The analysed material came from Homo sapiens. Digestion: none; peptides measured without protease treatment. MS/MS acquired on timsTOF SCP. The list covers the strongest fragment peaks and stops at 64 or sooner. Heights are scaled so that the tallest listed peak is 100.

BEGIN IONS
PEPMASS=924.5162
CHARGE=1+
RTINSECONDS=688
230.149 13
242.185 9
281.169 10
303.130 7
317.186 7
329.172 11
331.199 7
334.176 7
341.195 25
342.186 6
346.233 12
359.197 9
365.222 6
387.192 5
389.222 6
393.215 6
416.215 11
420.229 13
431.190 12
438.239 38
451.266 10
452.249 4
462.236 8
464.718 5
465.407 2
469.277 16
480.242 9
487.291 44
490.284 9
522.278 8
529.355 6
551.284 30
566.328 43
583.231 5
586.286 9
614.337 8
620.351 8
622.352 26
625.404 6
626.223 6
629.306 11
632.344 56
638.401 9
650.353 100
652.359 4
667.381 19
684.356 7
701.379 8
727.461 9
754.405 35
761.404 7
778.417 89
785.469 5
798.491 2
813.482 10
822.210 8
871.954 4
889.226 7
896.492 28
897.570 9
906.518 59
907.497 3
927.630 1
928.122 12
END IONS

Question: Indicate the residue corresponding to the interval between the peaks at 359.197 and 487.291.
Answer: The gap comes to 128.094. The residue that fits is lysine (K), residue mass 128.095.

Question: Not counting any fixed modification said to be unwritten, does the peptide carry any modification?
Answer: No reportable modification.

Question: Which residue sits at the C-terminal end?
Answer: K, that is, lysine.

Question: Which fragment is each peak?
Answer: 438.239 y3 +YQK, 566.328 y4 +K, 667.381 y5 +T, 754.405 y6 +S, 359.197 b4, 487.291 b5 +K, 650.353 b6 +Y, 778.417 b7 +Q, 420.229 y3-H2O, 469.277 b5-H2O, 632.344 b6-H2O, 761.404 b7-NH3, 230.149 a3, 331.199 a4, 622.352 a6, 906.518 prec-H2O, 907.497 prec-NH3, 317.186 internal STK, 393.215 internal TKY, 480.242 internal STKY

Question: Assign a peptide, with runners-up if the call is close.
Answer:
- VASTKYQK (0.99)

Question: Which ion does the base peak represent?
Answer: The signal at m/z 650.353 corresponds to b6, namely the first 6 residues (VASTKY), charge 1+.

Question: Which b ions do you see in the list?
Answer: b4, b5, b6 and b7.

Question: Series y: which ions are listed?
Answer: y3, y4, y5 and y6.

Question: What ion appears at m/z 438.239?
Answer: mz=438.239; ion=y3; description=the last 3 residues (YQK), charge 1+